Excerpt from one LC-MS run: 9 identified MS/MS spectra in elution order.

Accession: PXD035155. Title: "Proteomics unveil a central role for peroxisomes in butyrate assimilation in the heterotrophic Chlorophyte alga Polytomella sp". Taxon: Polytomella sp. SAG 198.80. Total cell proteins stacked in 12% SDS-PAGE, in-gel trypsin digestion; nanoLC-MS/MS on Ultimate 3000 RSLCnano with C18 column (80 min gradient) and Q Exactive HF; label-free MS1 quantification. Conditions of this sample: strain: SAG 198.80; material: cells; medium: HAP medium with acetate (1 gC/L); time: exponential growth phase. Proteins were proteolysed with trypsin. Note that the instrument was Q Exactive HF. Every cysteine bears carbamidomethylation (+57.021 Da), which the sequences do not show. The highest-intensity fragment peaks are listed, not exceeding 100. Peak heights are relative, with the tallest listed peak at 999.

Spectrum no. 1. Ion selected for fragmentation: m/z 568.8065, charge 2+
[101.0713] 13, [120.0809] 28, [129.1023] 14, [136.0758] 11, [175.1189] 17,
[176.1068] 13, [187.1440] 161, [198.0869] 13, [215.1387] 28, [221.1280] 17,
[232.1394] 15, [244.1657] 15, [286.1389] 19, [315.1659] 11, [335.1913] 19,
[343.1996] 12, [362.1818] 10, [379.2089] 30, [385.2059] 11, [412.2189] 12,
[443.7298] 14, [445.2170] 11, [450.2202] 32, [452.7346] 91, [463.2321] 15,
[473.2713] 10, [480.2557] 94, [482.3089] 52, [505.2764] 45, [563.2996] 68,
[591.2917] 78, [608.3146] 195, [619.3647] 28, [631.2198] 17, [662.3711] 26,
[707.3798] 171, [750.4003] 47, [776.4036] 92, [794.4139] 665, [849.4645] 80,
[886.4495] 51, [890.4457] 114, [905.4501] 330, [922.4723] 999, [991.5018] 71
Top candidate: TIQSVQTFGR (99%)
Formula: C49H81N15O16
Theoretical neutral mass: 1135.5986 Da
Error: -0.1 ppm
Protein match: Small ribosomal subunit protein uS9c (PPAR00522_LOCUS15566, A0A6U0XC29)
Explained peaks:
- y8, 922.4723
- y7, 794.4139
- y8-NH3, 905.4501
- y5, 608.3146
- y6, 707.3798
- a2, 187.1440
- y4, 480.2557
- y7-H2O, 776.4036
- y8-H2O(2+), 452.7346
- y5-NH3, 591.2917
- y3, 379.2089
- Imm-F, 120.0809
- b2, 215.1387
- y1, 175.1189
- y2, 232.1394
- y4-NH3, 463.2321
- Imm-Q, 101.0713
- b3, 343.1996
- b4-H2O, 412.2189
- internal QSV, 315.1659
- y3-NH3, 362.1818

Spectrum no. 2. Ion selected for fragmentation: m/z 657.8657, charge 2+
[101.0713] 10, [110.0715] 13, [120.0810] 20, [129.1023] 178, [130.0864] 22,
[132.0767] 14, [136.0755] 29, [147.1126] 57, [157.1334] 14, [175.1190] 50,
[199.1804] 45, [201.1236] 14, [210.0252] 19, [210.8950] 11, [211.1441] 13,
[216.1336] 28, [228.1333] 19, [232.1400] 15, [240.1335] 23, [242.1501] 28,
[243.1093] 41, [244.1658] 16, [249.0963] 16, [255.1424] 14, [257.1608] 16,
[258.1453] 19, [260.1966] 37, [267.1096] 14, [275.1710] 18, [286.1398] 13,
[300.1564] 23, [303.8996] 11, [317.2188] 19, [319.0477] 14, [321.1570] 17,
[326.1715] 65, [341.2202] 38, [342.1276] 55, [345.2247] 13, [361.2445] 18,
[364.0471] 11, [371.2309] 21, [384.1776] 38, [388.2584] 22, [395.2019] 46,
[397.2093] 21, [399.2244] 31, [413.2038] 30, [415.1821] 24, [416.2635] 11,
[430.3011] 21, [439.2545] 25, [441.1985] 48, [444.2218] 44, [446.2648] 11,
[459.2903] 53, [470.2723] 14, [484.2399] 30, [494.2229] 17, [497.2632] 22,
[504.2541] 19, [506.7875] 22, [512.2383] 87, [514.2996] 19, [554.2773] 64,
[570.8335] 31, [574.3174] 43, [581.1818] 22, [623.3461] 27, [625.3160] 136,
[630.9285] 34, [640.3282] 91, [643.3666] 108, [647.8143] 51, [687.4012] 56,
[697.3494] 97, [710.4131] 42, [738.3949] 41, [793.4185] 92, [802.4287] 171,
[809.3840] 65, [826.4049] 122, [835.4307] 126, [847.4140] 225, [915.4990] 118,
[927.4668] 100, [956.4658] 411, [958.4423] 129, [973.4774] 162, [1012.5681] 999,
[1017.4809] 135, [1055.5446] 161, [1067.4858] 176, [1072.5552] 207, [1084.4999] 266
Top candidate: SSKPLDIDALQK (99%)
Formula: C57H99N15O20
Theoretical neutral mass: 1313.7191 Da
Error: -1.7 ppm
Protein match: Cytochrome c peroxidase, mitochondrial (PPAR00522_LOCUS15961, A0A7S0V7B4)
Explained peaks:
- y9, 1012.5681
- y1-H2O, 129.1023
- y7, 802.4287
- internal PLDIDA, 625.3160
- b9, 927.4668
- internal PLD, 326.1715
- internal PLDID, 554.2773
- y1, 147.1126
- y6, 687.4012
- y4, 459.2903
- y5, 574.3174
- y10(2+), 570.8335
- internal PLDI, 439.2545
- internal DIDA, 415.1821
- internal IDA, 300.1564
- y9(2+), 506.7875
- y1-NH3, 130.0864
- y3, 388.2584
- y3-NH3, 371.2309
- y2-NH3, 258.1453
- y2, 275.1710
- y2-H2O, 257.1608
- b3-NH3, 286.1398
- Imm-Q, 101.0713

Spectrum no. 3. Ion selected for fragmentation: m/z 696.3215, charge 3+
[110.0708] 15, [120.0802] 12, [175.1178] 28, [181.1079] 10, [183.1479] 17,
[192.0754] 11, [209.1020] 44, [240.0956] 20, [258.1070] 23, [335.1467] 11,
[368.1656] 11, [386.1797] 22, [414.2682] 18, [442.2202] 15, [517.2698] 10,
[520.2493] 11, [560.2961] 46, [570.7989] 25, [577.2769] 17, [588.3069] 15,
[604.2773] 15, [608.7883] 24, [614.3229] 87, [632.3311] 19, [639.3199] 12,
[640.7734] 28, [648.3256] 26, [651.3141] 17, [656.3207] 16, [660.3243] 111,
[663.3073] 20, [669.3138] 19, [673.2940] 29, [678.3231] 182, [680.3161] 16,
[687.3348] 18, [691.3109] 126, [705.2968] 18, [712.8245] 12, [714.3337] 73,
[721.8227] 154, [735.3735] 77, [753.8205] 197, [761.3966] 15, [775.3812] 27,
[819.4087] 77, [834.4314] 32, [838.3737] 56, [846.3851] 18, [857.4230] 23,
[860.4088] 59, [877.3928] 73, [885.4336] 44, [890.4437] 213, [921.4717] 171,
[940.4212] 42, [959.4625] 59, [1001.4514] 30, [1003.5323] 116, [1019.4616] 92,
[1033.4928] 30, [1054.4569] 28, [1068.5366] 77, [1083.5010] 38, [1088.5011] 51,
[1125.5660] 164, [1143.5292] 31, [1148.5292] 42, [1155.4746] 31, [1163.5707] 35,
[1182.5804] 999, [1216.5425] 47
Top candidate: EQLPIPEGAM(ox)QYHLECR (90%)
Formula: C89H139N25O29S2
Theoretical neutral mass: 2085.9612 Da
Error: -8.9 ppm
Protein match: PCI domain-containing protein (PPAR00522_LOCUS13665, A0A7S0YIT4)
Explained peaks:
- y12(2+), 753.8205
- y12-CH4SO(2+), 721.8227
- y5, 714.3337
- y6, 877.3928
- y10-CH4SO, 1216.5425
- y11-CH4SO(2+), 673.2940
- y10(2+), 640.7734
- y1, 175.1178
- b2, 258.1070
- b2-H2O, 240.0956
- y11(2+), 705.2968
- y4, 577.2769
- Imm-H, 110.0708
- y2, 335.1467

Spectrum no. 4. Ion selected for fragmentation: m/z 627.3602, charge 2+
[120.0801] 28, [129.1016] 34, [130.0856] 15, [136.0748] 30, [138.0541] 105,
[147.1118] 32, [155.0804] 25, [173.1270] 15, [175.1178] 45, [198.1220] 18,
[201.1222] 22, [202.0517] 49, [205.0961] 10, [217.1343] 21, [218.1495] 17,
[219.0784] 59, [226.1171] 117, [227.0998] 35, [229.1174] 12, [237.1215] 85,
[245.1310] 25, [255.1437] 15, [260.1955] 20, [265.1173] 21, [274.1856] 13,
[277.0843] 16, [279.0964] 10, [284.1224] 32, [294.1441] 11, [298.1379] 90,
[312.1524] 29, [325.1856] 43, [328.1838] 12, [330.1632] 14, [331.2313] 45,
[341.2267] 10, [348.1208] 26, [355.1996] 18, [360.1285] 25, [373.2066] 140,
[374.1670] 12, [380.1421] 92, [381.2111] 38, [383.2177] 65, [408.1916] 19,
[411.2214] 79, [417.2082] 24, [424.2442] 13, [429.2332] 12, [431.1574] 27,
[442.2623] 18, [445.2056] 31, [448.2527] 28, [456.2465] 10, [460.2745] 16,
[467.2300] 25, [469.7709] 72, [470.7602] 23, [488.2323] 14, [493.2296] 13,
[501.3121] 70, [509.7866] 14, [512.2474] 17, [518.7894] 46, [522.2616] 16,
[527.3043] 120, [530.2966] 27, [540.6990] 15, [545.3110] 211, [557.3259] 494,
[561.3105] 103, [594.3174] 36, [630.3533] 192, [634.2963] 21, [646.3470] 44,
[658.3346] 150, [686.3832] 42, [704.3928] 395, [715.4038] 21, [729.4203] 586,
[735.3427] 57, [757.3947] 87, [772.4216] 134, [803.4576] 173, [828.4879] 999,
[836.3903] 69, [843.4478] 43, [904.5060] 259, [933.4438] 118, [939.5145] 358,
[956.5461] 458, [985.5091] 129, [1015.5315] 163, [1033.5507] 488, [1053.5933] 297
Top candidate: ISPQVVEQVVR (99%)
Formula: C55H96N16O17
Theoretical neutral mass: 1252.7139 Da
Error: -6.4 ppm
Protein match: Carbonic anhydrase (PPAR00522_LOCUS15150, A0A7S0VDS3)
Explained peaks:
- y7, 828.4879
- y6, 729.4203
- y8, 956.5461
- y8-NH3, 939.5145
- y9, 1053.5933
- y5, 630.3533
- y9(2+), 527.3043
- y8-H2O(2+), 469.7709
- y4, 501.3121
- y9-NH3(2+), 518.7894
- y1, 175.1178
- internal PQV, 325.1856
- b2, 201.1222
- a2, 173.1270
- y2, 274.1856
- internal VVE, 328.1838
Probably co-isolated: AM(ox)ETVFPEALK/2 at m/z 626.31, with y1 147.1118, b2 219.0784, y2 260.1955, y3 331.2313, b3 348.1208, y4 460.2745, y5 557.3259, y6 704.3928, y7 803.4576, y8 904.5060, y9 1033.5507

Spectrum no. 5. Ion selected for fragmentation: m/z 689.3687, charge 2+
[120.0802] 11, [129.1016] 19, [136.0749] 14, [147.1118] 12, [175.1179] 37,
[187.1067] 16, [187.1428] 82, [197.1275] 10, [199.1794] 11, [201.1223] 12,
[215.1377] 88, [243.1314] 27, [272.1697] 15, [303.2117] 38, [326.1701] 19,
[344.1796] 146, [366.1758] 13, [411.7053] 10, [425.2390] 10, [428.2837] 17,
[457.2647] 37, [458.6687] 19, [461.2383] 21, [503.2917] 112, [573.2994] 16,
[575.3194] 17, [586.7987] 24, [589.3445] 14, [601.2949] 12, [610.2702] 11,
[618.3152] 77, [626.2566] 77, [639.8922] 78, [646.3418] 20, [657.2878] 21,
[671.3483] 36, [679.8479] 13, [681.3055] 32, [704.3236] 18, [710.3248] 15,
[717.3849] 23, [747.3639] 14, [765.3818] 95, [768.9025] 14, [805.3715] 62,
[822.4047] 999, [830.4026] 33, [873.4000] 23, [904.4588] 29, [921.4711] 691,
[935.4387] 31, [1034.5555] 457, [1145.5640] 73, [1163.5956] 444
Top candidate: TLELVGFDAEKR (99%)
Formula: C61H100N16O20
Theoretical neutral mass: 1376.7300 Da
Error: -5.2 ppm
Explained peaks:
- y7, 822.4047
- y8, 921.4711
- y9, 1034.5555
- y10, 1163.5956
- b3, 344.1796
- y4, 503.2917
- y6, 765.3818
- b2, 215.1377
- a2, 187.1428
- y5, 618.3152
- y7-NH3, 805.3715
- y2, 303.2117
- b4, 457.2647
- y1, 175.1179
- internal LE, 243.1314
- y8(2+), 461.2383
- b3-H2O, 326.1701
- y10-H2O(2+), 573.2994
- y5-NH3, 601.2949
- Imm-F, 120.0802
- b2-H2O, 197.1275
- y7(2+), 411.7053

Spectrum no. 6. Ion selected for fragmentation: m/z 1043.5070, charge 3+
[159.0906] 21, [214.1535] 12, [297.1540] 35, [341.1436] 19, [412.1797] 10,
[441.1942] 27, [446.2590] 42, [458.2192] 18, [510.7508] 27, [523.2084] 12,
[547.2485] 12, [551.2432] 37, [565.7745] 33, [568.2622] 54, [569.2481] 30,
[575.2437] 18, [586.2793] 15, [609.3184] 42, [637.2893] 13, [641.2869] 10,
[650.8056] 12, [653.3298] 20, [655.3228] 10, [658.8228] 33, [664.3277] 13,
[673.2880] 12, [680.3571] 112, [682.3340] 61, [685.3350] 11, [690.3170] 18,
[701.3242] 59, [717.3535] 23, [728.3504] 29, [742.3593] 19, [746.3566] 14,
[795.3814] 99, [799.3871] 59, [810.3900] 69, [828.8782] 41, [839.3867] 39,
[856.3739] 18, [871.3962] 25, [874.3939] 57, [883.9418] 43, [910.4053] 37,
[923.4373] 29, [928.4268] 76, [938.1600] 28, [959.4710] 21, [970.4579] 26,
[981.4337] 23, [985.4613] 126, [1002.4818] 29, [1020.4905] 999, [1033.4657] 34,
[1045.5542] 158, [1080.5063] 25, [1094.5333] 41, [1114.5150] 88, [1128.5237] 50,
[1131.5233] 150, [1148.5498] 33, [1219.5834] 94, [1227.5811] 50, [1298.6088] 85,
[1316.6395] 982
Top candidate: QLDTQIEGGGLKEADAWPAQPQDAYGLEK (90%)
Formula: C137H210N36O48
Theoretical neutral mass: 3127.5098 Da
Error: -3.4 ppm
Protein match: NAD-dependent epimerase/dehydratase domain-containing protein (PPAR00522_LOCUS17424, A0A7S0VEM3)
Explained peaks:
- y9, 1020.4905
- y12, 1316.6395
- y10-NH3, 1131.5233
- y6, 680.3571
- y7, 795.3814
- y11, 1219.5834
- b7-H2O, 810.3900
- b6-NH3, 682.3340
- b5-H2O, 568.2622
- y5, 609.3184
- y4, 446.2590
- b11-H2O, 1094.5333
- internal PAQ, 297.1540
- y10-H2O(2+), 565.7745
- y10, 1148.5498
- y12(2+), 658.8228
- b5-NH3, 569.2481
- y8, 923.4373
- y9-H2O, 1002.4818
- b4-NH3, 441.1942
- y9(2+), 510.7508
- Imm-W, 159.0906
- internal PQD, 341.1436
- internal PQDAY, 575.2437
- b4, 458.2192
- b5, 586.2793
- internal PAQPQD, 637.2893
- a2, 214.1535
- internal PQDA, 412.1797

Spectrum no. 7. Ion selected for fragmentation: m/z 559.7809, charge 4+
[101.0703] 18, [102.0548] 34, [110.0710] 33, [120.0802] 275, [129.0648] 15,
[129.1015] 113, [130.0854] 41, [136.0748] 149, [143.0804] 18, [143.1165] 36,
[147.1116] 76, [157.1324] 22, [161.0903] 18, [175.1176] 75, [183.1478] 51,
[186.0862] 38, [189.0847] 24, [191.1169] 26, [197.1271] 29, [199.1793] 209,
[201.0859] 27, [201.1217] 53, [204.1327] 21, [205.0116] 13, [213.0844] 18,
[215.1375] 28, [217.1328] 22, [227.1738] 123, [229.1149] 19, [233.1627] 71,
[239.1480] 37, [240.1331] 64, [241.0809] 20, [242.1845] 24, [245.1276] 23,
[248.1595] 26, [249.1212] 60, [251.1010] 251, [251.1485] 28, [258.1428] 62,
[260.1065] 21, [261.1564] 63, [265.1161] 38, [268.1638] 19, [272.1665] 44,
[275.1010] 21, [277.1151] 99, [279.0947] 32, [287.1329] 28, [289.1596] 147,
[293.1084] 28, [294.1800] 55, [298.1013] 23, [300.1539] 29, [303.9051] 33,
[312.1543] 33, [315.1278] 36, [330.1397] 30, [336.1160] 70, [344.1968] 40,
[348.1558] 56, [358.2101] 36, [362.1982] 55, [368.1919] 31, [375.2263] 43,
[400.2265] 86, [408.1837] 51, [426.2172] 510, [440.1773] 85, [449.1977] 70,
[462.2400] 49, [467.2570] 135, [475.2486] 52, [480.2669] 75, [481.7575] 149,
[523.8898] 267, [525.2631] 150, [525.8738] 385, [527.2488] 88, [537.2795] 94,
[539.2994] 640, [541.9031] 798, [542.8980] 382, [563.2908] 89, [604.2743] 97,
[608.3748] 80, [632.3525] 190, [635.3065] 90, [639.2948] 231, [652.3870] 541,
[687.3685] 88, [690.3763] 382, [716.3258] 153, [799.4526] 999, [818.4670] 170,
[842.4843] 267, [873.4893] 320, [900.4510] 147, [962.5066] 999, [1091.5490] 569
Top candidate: QKGGLEGQEAFEYFLLHGGR (90%)
Formula: C101H150N28O30
Theoretical neutral mass: 2235.1073 Da
Error: -5.7 ppm
Protein match: Uncharacterized protein (PPAR00522_LOCUS8422, A0A7S0YEI9)
Explained peaks:
- y7, 799.4526
- y8, 962.5066
- y5, 539.2994
- y9, 1091.5490
- y6, 652.3870
- y4, 426.2172
- b2-H2O(2+), 120.0802
- internal LL-CO, 199.1793
- Imm-Y, 136.0748
- y8(2+), 481.7575
- y3, 289.1596
- b5-NH3, 467.2570
- internal LL, 227.1738
- internal FE, 277.1151
- y9-H2O(2+), 537.2795
- y7(2+), 400.2265
- internal FEY, 440.1773
- y1, 175.1176
- internal FL-CO, 233.1627
- b2-NH3, 240.1331
- internal FL, 261.1564
- internal FE-CO, 249.1212
- internal EY-CO, 265.1161
- internal GQ, 186.0862
- b2-H2O, 239.1480
- internal EGQ, 315.1278
- Imm-E, 102.0548
- Imm-H, 110.0710
- internal GLE, 300.1539
- internal EY, 293.1084
- internal LH, 251.1485
- internal EA, 201.0859
- internal EY-H2O, 275.1010
- a1, 101.0703

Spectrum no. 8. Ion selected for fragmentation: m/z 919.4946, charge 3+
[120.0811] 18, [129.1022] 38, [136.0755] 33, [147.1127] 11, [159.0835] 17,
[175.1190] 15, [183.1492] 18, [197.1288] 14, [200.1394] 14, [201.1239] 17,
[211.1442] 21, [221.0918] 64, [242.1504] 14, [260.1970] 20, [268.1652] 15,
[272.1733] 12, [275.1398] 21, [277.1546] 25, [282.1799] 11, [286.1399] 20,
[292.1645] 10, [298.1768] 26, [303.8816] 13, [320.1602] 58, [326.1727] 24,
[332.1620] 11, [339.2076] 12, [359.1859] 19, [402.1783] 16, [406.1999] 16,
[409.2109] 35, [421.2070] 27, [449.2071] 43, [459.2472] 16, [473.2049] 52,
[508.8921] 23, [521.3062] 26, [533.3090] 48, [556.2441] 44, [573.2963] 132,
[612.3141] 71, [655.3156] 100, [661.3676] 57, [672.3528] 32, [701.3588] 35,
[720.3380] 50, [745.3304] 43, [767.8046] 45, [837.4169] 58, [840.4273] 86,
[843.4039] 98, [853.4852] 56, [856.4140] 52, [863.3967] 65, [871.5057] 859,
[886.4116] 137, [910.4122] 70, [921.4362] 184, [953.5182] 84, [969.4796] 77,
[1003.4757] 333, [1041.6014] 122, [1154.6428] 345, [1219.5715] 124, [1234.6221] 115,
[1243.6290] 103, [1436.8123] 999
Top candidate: YGVEPDIM(ox)TVAKPLANGLPIGACLLK (90%)
Formula: C124H206N30O36S2
Theoretical neutral mass: 2755.4652 Da
Error: -1.2 ppm
Protein match: Acetylornithine aminotransferase (A6XGV6)
Explained peaks:
- y14, 1436.8123
- y8, 871.5057
- y22(2+), 1154.6428
- y10, 1041.6014
- internal PIGACL, 612.3141
- b2, 221.0918
- b3, 320.1602
- y6, 661.3676
- internal PDIM(ox), 473.2049
- y4, 533.3090
- b4, 449.2071
- y1-H2O, 129.1022
- Imm-Y, 136.0755
- a4, 421.2070
- y10(2+), 521.3062
- internal VEP, 326.1727
- internal PL, 211.1442
- internal GVE, 286.1399
- y2, 260.1970
- internal PL-CO, 183.1492
- internal TV, 201.1239
- internal IGAC, 402.1783
- internal GLP, 268.1652
- internal AK, 200.1394
- internal IGA, 242.1504
- internal PLA, 282.1799
- y1, 147.1127
- a3, 292.1645

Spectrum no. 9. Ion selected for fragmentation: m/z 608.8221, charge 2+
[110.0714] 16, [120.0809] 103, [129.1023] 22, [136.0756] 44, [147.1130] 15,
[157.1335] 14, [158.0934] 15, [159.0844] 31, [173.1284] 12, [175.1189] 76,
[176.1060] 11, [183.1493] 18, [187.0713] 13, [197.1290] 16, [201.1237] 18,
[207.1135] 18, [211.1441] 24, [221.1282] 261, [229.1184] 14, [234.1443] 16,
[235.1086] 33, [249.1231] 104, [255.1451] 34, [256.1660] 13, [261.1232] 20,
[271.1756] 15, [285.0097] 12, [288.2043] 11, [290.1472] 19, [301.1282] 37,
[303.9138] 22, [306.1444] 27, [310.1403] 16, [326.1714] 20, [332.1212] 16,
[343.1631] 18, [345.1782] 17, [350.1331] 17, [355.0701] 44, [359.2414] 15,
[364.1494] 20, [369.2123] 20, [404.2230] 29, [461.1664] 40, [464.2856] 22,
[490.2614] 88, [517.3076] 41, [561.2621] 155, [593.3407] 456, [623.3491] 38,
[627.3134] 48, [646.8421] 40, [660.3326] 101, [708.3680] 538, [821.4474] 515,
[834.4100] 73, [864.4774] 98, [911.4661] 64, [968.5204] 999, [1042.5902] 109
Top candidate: TFFLDSFALR (99%)
Formula: C59H85N13O15
Theoretical neutral mass: 1215.6288 Da
Error: +0.7 ppm
Protein match: Flagellar associated protein (PPAR00522_LOCUS17436, A0A7S0YN34)
Explained peaks:
- y8, 968.5204
- y6, 708.3680
- y7, 821.4474
- y5, 593.3407
- a2, 221.1282
- b2, 249.1231
- Imm-F, 120.0809
- y1, 175.1189
- internal SF, 235.1086
- internal SFA, 306.1444
- internal SF-CO, 207.1135
- internal LD-CO, 201.1237
- internal DSF, 350.1331
- y2-NH3, 271.1756
- y3, 359.2414
- y1-NH3, 158.0934
- internal LD, 229.1184
- y2, 288.2043